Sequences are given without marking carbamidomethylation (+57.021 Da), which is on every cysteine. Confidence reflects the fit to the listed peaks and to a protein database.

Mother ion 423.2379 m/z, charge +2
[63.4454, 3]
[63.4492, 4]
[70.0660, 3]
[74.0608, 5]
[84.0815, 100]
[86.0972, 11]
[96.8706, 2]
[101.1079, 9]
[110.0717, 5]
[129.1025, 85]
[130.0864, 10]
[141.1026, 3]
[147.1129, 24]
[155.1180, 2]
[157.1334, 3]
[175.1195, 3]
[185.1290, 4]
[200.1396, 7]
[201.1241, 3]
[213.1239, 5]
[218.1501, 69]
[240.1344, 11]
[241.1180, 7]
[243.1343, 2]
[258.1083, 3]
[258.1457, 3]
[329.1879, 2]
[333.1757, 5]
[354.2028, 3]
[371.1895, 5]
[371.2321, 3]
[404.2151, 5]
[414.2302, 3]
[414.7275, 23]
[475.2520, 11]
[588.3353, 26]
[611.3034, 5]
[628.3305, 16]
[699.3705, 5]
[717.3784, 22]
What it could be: {"KELAADAK": "highly likely"}
Mods: none | Theoretical neutral mass: 844.4654 Da | Share of listed intensity explained: 92% | Bonds covered: 7 of 7 | Measured neutral mass: 844.461 Da
Fragment matches: 147.1129 (y1+), 218.1501 (y2+), 333.1757 (y3+), 404.2151 (y4+), 475.2520 (y5+), 588.3353 (y6+), 717.3784 (y7+), 258.1457 (b2+), 371.2321 (b3+), 628.3305 (b6+), 699.3705 (b7+), 129.1025 (y1-H2O+), 130.0864 (y1-NH3+), 200.1396 (y2-H2O+), 201.1241 (y2-NH3+), 240.1344 (b2-H2O+), 241.1180 (b2-NH3+), 354.2028 (b3-NH3+), 213.1239 (b4-NH3++), 611.3034 (b6-NH3+), 101.1079 (a1+), 414.7275 (p-NH3++), 157.1334 (internal LA-CO), 185.1290 (internal LA), 243.1343 (internal EL), 258.1083 (internal AAD), 84.0815 (K-NH3 immonium), 86.0972 (L/I immonium)

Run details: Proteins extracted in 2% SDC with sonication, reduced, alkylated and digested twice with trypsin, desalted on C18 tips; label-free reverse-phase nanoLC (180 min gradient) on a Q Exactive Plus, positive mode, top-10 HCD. Sample details: organism: Synechococcus; treatment: cyanophage infection. Proteolytic enzyme: trypsin. Fragmentation was carried out by HCD.